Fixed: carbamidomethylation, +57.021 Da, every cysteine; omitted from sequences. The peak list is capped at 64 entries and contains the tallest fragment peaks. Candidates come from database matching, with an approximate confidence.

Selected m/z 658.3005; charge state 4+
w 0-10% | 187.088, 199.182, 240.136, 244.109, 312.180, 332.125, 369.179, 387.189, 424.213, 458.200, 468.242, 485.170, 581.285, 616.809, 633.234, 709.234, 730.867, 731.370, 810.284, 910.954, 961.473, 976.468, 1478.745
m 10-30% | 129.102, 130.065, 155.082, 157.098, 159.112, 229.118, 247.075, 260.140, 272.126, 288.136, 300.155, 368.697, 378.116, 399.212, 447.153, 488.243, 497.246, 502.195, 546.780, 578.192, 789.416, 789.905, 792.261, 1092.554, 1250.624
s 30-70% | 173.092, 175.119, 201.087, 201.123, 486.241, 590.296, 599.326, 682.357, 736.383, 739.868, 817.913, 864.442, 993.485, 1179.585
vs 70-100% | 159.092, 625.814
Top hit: AEMDMMTWGVDLASVEQHISSHR - 99%
PTMs: none
Molecular formula: C110H172N32O37S3
Calculated monoisotopic mass: 2629.1723 Da
Mass error: +0.2 ppm
Share of listed intensity explained: 90%
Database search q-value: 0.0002
Organism: Bos taurus
Measured neutral mass: 2629.173 Da
Residues whose order the peaks leave open: A1-E2, G9-V10
What each peak is: [(159.092, "immonium W"), (625.814, "y11++"), (486.241, "y4"), (739.868, "y13++"), (993.485, "y8"), (173.092, "a2"), (590.296, "y10++"), (201.087, "b2"), (736.383, "y6"), (599.326, "y5"), (817.913, "y15++"), (864.442, "y7"), (1179.585, "y10"), (201.123, "internal IS"), (682.357, "y12++"), (175.119, "y1"), (229.118, "internal DL"), (1250.624, "y11"), (247.075, "internal MD"), (272.126, "internal GVD"), (1092.554, "y9"), (546.780, "y9++"), (447.153, "b4"), (260.140, "internal TW-CO"), (497.246, "y8++"), (399.212, "y3"), (300.155, "internal DLA"), (288.136, "internal TW"), (378.116, "internal MDM"), (578.192, "b5"), (488.243, "y8-H2O++"), (129.102, "internal GV-CO"), (368.697, "y6++"), (157.098, "internal GV"), (244.109, "internal WG"), (616.809, "y11-H2O++"), (910.954, "y16++"), (581.285, "y10-H2O++"), (424.213, "y7-NH3++"), (458.200, "internal WGVD"), (312.180, "y2"), (387.189, "internal DLAS"), (709.234, "b6"), (810.284, "b7"), (731.370, "y13-H2O++ isotope"), (1478.745, "y13"), (730.867, "y13-H2O++"), (961.473, "y17++"), (332.125, "b3")]

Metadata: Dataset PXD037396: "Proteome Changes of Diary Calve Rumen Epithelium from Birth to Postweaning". The sample under study is from Bos taurus. Sample details: strain: Holstein; material: rumen epithelium. Digestion: trypsin. Spectra were acquired by HCD fragmentation; the instrument was Q Exactive HF.